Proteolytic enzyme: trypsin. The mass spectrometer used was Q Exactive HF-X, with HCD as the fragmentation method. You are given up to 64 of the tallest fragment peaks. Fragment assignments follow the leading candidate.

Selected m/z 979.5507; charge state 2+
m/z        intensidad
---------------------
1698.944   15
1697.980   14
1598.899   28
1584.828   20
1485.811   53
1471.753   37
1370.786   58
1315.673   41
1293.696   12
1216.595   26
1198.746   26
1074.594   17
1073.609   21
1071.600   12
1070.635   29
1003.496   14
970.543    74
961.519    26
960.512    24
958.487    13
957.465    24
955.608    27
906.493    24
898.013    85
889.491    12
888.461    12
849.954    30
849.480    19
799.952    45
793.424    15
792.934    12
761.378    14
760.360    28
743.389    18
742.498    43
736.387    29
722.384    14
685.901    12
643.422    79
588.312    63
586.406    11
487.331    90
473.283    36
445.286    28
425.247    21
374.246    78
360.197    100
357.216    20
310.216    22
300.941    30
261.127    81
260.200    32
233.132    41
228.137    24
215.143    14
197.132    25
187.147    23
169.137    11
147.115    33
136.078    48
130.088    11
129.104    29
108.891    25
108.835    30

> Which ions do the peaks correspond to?
147.12: y1 +K; 260.20: y2 +L; 374.25: y3 +N; 487.33: y4 +L; 586.41: y5 +V; 643.42: y6 +G; 742.50: y7 +V; 955.61: y9 +NV; 1070.64: y10 +D; 1370.79: y13 +GDK; 685.90: y13++; 1485.81: y14 +D; 1598.90: y15 +I; 799.95: y15++; 1697.98: y16 +V; 849.48: y16++; 898.01: y17++ +P; 261.13: b2 +YP; 360.20: b3 +V; 473.28: b4 +I; 588.31: b5 +D; 760.36: b7 +GD; 888.46: b8 +K; 1003.50: b9 +D; 1216.60: b11 +NV; 1315.67: b12 +V; 1471.75: b14 +GV; 736.39: b14++; 792.93: b15++ +L; 849.95: b16++ +N; 906.49: b17++ +L; 129.10: y1-H2O; 130.09: y1-NH3; 357.22: y3-NH3; 889.49: y17-NH3++; 233.13: a2; 445.29: a4; 970.54: p-H2O++; 169.14: internal PV-CO; 197.13: internal PV; 228.14: internal LN; 310.22: internal PVI; 425.25: internal PVID; 136.08: Y immonium

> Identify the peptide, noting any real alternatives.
{"YPVIDGDKDNVVGVLNLK": "secure"}

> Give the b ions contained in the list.
b2, b3, b4, b5, b7, b8, b9, b11, b12, b14, b15, b16 and b17.

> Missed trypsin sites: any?
1, C-terminal to K8.

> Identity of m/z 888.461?
The m/z 888.461 peak is b8, meaning the first 8 residues (YPVIDGDK), charge 1+.

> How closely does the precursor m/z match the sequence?
Error in ppm: +17.8 (calculated m/z 979.5333).